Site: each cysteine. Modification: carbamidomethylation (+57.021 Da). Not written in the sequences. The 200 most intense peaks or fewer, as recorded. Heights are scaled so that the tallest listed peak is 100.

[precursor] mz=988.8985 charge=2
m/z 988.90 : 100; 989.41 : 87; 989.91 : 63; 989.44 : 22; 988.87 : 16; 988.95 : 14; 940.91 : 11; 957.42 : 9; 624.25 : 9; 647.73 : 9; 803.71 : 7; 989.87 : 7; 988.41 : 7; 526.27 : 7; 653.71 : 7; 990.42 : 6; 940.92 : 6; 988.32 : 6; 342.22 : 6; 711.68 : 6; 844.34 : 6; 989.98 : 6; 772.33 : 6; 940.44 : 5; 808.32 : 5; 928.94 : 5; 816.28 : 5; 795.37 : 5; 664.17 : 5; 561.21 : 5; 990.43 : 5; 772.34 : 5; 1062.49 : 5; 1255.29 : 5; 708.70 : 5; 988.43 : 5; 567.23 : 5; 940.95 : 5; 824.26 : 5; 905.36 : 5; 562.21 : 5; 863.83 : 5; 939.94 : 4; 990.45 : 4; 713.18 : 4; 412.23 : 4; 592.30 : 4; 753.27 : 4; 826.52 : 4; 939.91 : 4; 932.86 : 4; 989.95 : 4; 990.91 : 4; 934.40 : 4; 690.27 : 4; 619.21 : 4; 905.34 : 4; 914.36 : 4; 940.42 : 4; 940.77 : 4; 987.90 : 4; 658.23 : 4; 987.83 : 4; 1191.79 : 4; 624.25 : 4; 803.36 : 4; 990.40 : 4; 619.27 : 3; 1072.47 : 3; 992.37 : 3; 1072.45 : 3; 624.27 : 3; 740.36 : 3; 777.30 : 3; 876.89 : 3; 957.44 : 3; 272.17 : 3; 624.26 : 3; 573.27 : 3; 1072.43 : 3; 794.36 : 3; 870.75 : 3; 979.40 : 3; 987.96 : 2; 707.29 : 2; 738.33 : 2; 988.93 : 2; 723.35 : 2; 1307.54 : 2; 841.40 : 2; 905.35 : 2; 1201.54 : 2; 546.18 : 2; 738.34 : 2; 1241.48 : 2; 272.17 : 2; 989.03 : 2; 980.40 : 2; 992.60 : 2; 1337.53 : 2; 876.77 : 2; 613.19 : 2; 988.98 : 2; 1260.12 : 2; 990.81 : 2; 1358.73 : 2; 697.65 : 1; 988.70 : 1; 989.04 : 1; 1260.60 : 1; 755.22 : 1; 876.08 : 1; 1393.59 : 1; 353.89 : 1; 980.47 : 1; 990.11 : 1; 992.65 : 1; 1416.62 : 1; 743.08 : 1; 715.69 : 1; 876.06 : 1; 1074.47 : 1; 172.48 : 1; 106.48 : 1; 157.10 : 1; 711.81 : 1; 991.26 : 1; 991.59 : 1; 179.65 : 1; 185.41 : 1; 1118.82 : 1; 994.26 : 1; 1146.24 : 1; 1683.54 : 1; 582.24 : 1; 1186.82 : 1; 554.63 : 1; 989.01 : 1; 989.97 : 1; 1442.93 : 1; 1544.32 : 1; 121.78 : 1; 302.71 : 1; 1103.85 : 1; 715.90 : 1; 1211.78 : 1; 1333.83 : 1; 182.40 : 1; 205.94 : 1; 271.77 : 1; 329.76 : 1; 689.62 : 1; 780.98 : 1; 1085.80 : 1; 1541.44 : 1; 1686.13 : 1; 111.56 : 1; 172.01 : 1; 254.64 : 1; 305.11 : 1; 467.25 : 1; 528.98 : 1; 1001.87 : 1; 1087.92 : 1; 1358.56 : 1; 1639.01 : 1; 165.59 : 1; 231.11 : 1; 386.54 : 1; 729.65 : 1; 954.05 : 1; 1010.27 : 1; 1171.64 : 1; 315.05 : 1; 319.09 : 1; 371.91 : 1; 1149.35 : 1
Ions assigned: y2 +PR (272.17), y5 +GAS[Phospho] (567.23), y6 +G (624.25), y8 +GL (794.36), y9 +Y (957.42), y10 +D (1072.45), y15(2+) (772.33), b6 (690.27), b7 +S (777.30), b8 +Q (905.36), y4-H3PO4 (412.23), y6-H3PO4 (526.27), y13-H3PO4 (1260.60), y15-H3PO4(2+) (723.35), y16-H3PO4(2+) (803.36), parent-H3PO4(2+) (939.91), parent(2+) (988.90)
Candidate: SWCQGASQDYGLGGAS[Phospho]PR - 0.99
Mods: phosphorylation on S16; Molecular formula: C79H118N25O31PS; Monoisotopic mass: 1975.7884 Da; Protein's organism: Homo sapiens; Neutral mass: 1975.782 Da; Cleavage: one end was not made by the enzyme; Residues whose order the peaks leave open: S1-C3, Q4-A6, G11-L12, G14-S16, P17-R18

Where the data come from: Sample species: Homo sapiens. Recorded for this sample: strain: HEK293T; material: cell lysate; extract: TiO2 phosphopeptide enrichment. Digestion enzyme: trypsin.